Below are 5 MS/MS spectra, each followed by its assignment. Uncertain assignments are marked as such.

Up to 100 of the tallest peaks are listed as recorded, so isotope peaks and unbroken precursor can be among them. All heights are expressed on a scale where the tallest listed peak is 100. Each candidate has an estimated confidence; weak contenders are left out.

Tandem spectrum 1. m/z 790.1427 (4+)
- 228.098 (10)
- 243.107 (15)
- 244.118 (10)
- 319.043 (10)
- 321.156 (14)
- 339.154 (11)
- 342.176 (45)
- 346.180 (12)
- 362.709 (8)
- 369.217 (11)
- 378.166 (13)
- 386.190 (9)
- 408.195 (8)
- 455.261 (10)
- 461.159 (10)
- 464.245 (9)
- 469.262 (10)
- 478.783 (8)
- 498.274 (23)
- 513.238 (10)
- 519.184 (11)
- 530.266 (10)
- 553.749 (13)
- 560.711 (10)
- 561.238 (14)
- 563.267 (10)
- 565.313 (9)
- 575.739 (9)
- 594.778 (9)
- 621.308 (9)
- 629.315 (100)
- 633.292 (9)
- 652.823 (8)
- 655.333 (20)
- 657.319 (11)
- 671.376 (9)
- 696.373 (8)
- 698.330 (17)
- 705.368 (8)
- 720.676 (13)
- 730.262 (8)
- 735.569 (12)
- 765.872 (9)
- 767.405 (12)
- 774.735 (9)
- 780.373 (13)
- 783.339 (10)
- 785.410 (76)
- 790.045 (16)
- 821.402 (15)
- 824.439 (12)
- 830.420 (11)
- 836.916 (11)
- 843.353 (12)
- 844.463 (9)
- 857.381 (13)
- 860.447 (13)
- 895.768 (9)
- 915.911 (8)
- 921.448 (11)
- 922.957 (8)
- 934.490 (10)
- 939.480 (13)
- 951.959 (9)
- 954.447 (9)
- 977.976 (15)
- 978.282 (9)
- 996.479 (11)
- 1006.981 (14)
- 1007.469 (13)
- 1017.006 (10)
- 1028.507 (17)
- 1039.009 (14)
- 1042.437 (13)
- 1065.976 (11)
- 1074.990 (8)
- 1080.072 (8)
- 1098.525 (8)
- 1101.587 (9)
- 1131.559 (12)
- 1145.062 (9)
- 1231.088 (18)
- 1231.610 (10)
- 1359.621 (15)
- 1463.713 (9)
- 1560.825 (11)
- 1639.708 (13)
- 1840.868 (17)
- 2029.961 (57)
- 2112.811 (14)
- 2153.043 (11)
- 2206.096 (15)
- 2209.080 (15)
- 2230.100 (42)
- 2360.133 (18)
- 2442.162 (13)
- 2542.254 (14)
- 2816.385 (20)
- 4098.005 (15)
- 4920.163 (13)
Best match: VNQIGSVTESLQAC[Carbamidomethyl]KLAQSN[Deamidated]GWGVMVSHR
Confidence in the match: 70%
Alternative assignments: VNQIGSVTESLQ[Deamidated]AC[Carbamidomethyl]KLAQSNGWGVMVSHR, 5%; VNQIGSVTESLQAC[Carbamidomethyl]KLAQ[Deamidated]SNGWGVMVSHR, 5%
Same sequence; the site is what is uncertain.
Neutral mass: 3156.542 Da
Ion assignments, taking the likeliest candidate: [(498.27, "y4"), (629.32, "y5"), (785.41, "y7"), (1028.51, "y9"), (2029.96, "y18"), (2230.10, "y20"), (2816.39, "y26"), (939.48, "y26+++"), (342.18, "b3"), (455.26, "b4"), (767.41, "y7-H2O"), (954.45, "y8-NH3"), (563.27, "y10-H2O++"), (1006.98, "y18-NH3++"), (2442.16, "y22-H2O"), (2542.25, "y23-NH3"), (1463.71, "y27-H2O++")]

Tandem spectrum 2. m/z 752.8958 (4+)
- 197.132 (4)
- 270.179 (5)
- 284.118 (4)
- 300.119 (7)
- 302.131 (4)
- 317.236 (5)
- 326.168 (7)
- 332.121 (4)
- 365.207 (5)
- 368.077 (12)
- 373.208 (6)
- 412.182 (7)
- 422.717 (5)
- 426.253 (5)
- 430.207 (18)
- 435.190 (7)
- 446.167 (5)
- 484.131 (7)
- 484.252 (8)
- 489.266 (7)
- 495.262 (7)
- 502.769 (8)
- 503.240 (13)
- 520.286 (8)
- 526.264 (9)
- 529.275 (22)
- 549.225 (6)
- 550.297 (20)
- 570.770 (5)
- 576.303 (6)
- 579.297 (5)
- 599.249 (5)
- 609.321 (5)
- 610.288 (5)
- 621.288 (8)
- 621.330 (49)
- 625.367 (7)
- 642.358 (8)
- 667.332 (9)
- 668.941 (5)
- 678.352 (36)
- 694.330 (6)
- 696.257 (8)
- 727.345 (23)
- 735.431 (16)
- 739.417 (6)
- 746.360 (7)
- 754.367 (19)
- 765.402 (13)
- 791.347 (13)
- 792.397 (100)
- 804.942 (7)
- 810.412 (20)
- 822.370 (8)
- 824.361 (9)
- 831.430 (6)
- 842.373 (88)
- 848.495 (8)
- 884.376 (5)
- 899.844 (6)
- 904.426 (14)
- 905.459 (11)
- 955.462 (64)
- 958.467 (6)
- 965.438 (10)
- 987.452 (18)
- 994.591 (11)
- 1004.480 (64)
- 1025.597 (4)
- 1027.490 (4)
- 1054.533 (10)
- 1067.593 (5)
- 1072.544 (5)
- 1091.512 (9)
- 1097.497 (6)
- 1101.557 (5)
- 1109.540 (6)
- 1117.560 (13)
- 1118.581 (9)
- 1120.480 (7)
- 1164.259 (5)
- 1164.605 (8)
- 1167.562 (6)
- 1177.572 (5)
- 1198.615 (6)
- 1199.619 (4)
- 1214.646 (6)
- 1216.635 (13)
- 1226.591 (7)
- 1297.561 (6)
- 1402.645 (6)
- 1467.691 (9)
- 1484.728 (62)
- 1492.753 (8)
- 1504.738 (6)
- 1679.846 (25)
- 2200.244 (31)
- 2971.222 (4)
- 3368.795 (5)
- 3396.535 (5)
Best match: HIADLAGNPDLVLPVPAFNVIN[Deamidated]GGSHAGNK
Confidence in the match: 85%
Alternative assignments: none
PTMs: deamidation on N22; Chemical formula: C134H210N38O41; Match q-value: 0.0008; Neutral mass: 3007.554 Da; Stretches of unproven order: H1-L5, P9-D10, P14-N19, H26-K30
Ion assignments: [(526.26, "y5"), (727.35, "y8"), (842.37, "y9"), (955.46, "y10"), (1054.53, "y11"), (1679.85, "y17"), (550.30, "b5"), (621.33, "b6"), (678.35, "b7"), (792.40, "b8"), (1004.48, "b10"), (1117.56, "b11"), (1216.64, "b12"), (1198.62, "b24++"), (824.36, "y9-H2O"), (831.43, "y17-H2O++"), (987.45, "b10-NH3"), (326.17, "PDL internal"), (430.21, "PAFN internal"), (529.28, "PAFNV internal"), (642.36, "PAFNVI internal")]

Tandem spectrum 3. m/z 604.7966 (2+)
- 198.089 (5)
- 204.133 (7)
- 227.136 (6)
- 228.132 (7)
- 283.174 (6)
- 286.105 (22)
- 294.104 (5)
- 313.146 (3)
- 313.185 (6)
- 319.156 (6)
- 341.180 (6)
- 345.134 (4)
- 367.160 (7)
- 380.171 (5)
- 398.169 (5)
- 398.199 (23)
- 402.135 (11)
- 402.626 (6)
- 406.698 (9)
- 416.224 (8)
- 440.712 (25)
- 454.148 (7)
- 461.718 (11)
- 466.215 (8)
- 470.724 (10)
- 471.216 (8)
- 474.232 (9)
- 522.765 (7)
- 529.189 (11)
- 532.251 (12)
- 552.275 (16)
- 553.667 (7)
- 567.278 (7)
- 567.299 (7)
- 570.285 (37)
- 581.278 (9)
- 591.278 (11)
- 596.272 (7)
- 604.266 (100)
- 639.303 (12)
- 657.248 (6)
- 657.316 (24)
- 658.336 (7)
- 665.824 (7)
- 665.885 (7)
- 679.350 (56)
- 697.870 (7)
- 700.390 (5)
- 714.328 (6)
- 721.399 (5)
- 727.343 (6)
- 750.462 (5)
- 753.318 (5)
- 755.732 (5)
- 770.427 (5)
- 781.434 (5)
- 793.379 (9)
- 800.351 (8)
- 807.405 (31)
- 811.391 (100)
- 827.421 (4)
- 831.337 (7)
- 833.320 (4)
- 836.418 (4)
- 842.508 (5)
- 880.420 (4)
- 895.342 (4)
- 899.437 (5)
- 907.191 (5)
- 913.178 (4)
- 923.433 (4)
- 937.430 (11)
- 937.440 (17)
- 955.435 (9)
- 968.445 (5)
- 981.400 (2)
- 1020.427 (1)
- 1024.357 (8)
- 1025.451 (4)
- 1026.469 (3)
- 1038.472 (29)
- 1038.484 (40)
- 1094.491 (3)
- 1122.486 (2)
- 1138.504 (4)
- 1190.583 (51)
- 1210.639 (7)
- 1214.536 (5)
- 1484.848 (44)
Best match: GLTGS[Dehydrated]PGSPGPDGK
Confidence in the match: 65%
Alternative assignments: GLT[Dehydrated]GSPGSPGPDGK, 25%
Same sequence; the site is what is uncertain.
Neutral mass: 1207.579 Da
Ion assignments, taking the likeliest candidate: [(204.13, "y2"), (319.16, "y3"), (570.29, "y6"), (657.32, "y7"), (714.33, "y8"), (811.39, "y9"), (880.42, "y10"), (440.71, "y10++"), (937.44, "y11"), (1038.48, "y12"), (398.20, "b5"), (552.28, "b7"), (639.30, "b8"), (793.38, "b10"), (567.28, "y13-H2O++"), (596.27, "prec-NH3++"), (341.18, "LTGS[Dehydrated] internal"), (367.16, "PGPD internal")]

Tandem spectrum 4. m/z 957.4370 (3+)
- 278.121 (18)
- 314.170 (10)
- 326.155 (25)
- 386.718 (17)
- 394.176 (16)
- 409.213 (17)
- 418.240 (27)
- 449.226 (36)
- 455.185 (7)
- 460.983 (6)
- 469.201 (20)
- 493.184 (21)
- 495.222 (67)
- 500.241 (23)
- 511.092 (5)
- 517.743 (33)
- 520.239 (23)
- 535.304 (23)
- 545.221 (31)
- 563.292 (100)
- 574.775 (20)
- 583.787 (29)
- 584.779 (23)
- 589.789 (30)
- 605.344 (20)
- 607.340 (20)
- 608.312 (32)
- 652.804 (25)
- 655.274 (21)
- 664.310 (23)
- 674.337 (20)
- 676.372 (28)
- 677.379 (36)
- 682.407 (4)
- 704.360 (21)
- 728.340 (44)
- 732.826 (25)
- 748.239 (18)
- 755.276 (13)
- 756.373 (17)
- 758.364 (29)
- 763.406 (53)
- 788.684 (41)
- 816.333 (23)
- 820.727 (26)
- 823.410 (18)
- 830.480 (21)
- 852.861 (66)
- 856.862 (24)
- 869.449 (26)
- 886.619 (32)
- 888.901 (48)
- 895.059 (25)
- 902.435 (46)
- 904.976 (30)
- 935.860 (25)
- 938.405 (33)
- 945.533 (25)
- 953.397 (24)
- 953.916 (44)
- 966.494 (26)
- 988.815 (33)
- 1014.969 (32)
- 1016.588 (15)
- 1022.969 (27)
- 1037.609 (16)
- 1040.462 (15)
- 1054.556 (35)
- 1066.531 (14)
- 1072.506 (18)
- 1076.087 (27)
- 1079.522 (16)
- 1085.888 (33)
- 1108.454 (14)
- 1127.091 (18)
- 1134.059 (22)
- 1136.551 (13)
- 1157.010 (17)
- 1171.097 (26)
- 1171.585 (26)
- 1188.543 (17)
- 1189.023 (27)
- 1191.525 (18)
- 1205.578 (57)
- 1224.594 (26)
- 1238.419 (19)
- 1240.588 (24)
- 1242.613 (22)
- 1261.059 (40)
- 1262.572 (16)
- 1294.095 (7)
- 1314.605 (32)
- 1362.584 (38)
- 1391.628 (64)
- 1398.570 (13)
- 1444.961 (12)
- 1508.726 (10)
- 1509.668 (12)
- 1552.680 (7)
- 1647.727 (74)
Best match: HSAPGLLSMANSGPSTN[Deamidated]GC[Carbamidomethyl]QFFITC[Carbamidomethyl]SK
Confidence in the match: 50%
Alternative assignments: HSAPGLLSMANSGPSTNGC[Carbamidomethyl]Q[Deamidated]FFITC[Carbamidomethyl]SK, 35%
Same sequence; the site is what is uncertain.
Neutral mass: 2869.289 Da
Ion assignments, taking the likeliest candidate: [(394.18, "y3"), (495.22, "y4"), (608.31, "y5"), (902.44, "y7"), (1362.58, "y11"), (1647.73, "y14"), (852.86, "y15++"), (953.40, "y17++"), (563.29, "b6"), (676.37, "b7"), (763.41, "b8"), (1079.52, "b11"), (583.79, "b12++"), (1508.73, "b16"), (1188.54, "b23++"), (1314.61, "y25-H2O++"), (278.12, "b3-H2O"), (574.78, "b12-H2O++"), (1205.58, "b13-H2O"), (493.18, "GC[Carbamidomethyl]QF internal")]

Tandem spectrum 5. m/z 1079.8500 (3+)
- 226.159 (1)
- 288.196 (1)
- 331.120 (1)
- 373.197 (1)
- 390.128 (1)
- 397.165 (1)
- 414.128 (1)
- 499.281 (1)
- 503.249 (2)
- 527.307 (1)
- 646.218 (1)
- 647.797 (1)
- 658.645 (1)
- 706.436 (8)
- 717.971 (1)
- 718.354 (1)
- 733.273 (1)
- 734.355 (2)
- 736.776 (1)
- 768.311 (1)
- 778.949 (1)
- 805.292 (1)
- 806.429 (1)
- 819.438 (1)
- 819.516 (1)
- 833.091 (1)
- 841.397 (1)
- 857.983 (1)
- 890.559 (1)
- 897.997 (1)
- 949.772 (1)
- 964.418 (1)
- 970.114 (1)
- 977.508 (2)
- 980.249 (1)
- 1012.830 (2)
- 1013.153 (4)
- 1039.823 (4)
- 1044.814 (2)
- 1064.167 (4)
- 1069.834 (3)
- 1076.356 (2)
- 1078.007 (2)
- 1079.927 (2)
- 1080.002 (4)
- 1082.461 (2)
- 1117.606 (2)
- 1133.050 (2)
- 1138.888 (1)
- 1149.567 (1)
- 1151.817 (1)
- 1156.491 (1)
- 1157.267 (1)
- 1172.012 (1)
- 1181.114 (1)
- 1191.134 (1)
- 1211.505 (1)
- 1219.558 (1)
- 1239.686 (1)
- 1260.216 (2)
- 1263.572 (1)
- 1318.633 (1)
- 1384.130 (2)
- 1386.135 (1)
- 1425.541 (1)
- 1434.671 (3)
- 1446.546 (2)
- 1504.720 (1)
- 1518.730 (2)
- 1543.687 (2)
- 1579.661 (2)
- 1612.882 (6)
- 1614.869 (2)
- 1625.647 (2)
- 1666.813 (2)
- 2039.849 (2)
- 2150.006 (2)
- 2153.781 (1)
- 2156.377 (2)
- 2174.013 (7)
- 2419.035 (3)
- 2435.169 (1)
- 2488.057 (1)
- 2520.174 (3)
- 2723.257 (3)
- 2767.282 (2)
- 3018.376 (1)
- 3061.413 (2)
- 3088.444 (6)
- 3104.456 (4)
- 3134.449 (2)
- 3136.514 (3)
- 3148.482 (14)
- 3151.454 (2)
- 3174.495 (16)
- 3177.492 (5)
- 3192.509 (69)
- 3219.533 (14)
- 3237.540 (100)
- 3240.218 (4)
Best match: TTGIVM[Oxidation]DSGDGVTHTVPIYEGYALPHAILR with a calcium ion in place of two protons (+37.947 Da) (unlocalised)
Confidence in the match: 40%
Alternative assignments: none
Neutral mass: 3236.528 Da
Ion assignments: [(706.44, "y6"), (819.52, "y7"), (890.56, "y8"), (527.31, "y9++"), (1239.69, "y11"), (1612.88, "y14"), (3136.51, "y29"), (1425.54, "b14"), (1625.65, "b16"), (2419.04, "b23"), (898.00, "y16-H2O++"), (1181.11, "y22-H2O++"), (3018.38, "y28-NH3"), (3237.54, "prec")]

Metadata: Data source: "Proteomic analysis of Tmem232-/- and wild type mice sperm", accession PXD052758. Sampled organism(s): Mus musculus. The study asks how loss of the transmembrane protein TMEM232 causes immotile, malformed sperm and male infertility in mice. Sperm from caudal epididymides of three Tmem232 knockout and three wild-type adult mice were compared by TMT-labelled quantitative proteomics. Sperm lysed in 8 M urea with protease inhibitors, sonicated, BCA-quantified, trypsin-digested, TMT-labelled; UPLC coupled to timsTOF Pro; MaxQuant search against UniProt mouse. The peptides come from proteins digested with trypsin. MS instrument: timsTOF Pro. Multiply charged fragments may be listed at their singly charged m/z, since the data were charge-deconvoluted.